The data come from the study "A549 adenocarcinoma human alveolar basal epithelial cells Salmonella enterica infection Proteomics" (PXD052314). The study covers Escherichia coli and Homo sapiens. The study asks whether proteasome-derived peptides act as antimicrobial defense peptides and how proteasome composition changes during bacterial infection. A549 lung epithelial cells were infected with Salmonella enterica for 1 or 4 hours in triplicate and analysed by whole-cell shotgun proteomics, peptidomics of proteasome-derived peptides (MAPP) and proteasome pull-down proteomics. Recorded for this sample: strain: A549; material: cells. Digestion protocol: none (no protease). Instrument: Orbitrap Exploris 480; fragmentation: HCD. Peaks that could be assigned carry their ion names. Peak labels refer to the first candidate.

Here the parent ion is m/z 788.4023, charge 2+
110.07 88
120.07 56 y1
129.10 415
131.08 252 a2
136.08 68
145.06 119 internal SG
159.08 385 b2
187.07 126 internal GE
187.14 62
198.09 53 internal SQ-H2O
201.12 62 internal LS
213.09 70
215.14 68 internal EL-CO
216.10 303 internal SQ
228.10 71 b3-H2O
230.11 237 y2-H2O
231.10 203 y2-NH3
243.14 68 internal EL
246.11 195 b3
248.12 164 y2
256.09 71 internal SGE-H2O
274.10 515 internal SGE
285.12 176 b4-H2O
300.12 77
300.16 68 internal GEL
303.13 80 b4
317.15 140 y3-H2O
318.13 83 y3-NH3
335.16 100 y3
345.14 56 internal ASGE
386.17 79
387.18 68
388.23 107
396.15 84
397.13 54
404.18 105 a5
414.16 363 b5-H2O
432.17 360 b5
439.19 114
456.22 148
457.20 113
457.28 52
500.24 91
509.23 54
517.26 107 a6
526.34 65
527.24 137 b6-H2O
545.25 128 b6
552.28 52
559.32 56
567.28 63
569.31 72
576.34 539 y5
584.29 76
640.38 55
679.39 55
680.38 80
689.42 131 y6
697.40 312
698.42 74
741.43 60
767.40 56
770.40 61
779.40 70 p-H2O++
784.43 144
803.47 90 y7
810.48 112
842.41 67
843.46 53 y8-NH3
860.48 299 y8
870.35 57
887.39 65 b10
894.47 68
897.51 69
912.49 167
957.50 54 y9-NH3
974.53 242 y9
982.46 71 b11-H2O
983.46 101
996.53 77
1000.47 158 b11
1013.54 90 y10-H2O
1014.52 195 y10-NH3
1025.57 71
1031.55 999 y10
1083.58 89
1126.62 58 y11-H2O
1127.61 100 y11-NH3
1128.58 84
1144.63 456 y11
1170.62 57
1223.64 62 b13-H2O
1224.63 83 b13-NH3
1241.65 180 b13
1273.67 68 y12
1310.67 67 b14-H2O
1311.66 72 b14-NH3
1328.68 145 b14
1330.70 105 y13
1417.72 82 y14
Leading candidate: SASGELGNGNIKLSQT, probability 99%
PTMs: none; Monoisotopic mass: 1574.7900 Da; Matched intensity: 70%; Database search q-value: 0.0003; From protein: Proliferating cell nuclear antigen (PCNA, P12004); Protein positions: 170-185; Taxon: Homo sapiens; Neutral mass: 1574.790 Da; Residues whose order the peaks leave open: S1-A2, K12-L13